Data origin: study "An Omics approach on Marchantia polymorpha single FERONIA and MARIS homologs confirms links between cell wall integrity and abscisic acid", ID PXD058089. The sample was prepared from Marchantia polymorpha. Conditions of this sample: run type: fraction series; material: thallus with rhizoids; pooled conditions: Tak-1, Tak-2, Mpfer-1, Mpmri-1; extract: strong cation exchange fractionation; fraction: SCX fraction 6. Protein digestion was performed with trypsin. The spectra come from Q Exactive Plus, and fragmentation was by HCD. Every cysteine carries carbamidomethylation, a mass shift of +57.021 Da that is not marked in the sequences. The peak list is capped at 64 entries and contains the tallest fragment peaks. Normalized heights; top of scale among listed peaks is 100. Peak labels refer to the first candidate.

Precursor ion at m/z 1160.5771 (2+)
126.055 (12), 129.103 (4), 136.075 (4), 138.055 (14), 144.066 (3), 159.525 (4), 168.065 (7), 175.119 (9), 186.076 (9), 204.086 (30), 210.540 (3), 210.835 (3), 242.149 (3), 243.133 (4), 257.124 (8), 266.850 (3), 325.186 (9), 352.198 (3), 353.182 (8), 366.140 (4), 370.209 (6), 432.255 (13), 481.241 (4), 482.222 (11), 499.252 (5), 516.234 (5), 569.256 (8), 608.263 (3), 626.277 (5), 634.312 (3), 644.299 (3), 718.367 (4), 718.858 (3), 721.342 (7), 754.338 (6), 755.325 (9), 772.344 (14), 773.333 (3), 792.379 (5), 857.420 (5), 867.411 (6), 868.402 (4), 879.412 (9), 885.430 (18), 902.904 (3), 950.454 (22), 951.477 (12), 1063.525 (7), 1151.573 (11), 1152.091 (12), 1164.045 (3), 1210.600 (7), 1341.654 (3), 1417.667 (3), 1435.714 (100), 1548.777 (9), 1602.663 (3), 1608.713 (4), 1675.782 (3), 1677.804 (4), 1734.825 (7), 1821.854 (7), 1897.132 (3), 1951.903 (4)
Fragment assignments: [(175.119, "y_1 +R"), (432.255, "y_4 +GTV"), (634.312, "y_6 +SD"), (721.342, "y_7 +S"), (792.379, "y_8 +A"), (879.412, "y_9 +S"), (950.454, "y_10 +A"), (1063.525, "y_11 +I"), (1210.600, "y_12 +F"), (1435.714, "y_14 +PQ"), (718.367, "y_14²⁺"), (1548.777, "y_15 +I"), (257.124, "b_3 +QGA"), (370.209, "b_4 +L"), (499.252, "b_5 +E"), (772.344, "b_8 +SGE"), (885.430, "b_9 +I"), (352.198, "b_4-H2O"), (353.182, "b_4-NH3"), (481.241, "b_5-H2O"), (482.222, "b_5-NH3"), (569.256, "b_6-NH3"), (626.277, "b_7-NH3"), (754.338, "b_8-H2O"), (755.325, "b_8-NH3"), (867.411, "b_9-H2O"), (868.402, "b_9-NH3"), (1151.573, "precursor-H2O²⁺"), (242.149, "GAL internal"), (243.133, "LE internal")]
Putative IDs:
* QGALESGEIPQFIASASSDGTVR (near certain)
Mods: none; Chemical formula: C98H158N28O37; Calculated monoisotopic mass: 2319.1343 Da; Share of listed intensity explained: 62%; Source protein: Uncharacterized protein (AXG93_3040s1360, A0A176VZT5); Protein's organism: Marchantia polymorpha; Observed mass: 2319.140 Da